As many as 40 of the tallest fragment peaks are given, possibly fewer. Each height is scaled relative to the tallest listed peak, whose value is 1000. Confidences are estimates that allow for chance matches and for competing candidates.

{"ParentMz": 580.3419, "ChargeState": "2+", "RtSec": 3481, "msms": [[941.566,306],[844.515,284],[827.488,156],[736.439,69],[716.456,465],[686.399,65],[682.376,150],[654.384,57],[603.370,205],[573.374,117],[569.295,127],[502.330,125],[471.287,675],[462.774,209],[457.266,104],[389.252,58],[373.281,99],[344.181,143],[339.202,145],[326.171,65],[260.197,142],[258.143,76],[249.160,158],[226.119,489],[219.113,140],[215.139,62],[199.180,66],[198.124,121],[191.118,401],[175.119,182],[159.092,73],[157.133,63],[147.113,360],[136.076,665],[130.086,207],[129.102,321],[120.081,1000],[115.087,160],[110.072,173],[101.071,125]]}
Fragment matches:
- y1 +K, 147.113
- y2 +L, 260.197
- y3 +L, 373.281
- y5 +TE, 603.370
- y6 +L, 716.456
- y7 +Q, 844.515
- y8 +P, 941.566
- y8^2, 471.287
- b2 +FA, 219.113
- y1-H2O, 129.102
- y1-NH3, 130.086
- y7-NH3, 827.488
- y8-NH3^2, 462.774
- a2, 191.118
- internal PQ-CO, 198.124
- internal LT, 215.139
- internal PQ, 226.119
- internal LTE-H2O, 326.171
- internal PQL, 339.202
- internal LTE, 344.181
- internal LTEL, 457.266
- internal PQLTE, 569.295
- internal PQLTEL, 682.376
- Q immonium, 101.071
- F immonium, 120.081
What it could be:
1. FAPQLTELLK (secure)
Molecular formula: C55H90N12O15
Theoretical neutral mass: 1158.6649 Da
Share of listed intensity explained: 76%
Protein match: HEAT repeat-containing protein 1 homolog (Heatr1, Q9VM75)

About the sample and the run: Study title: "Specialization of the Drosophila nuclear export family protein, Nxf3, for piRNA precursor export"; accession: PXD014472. The sample was taken from Drosophila melanogaster. Digestion protease: trypsin. Instrument and fragmentation method: Q Exactive HF, HCD.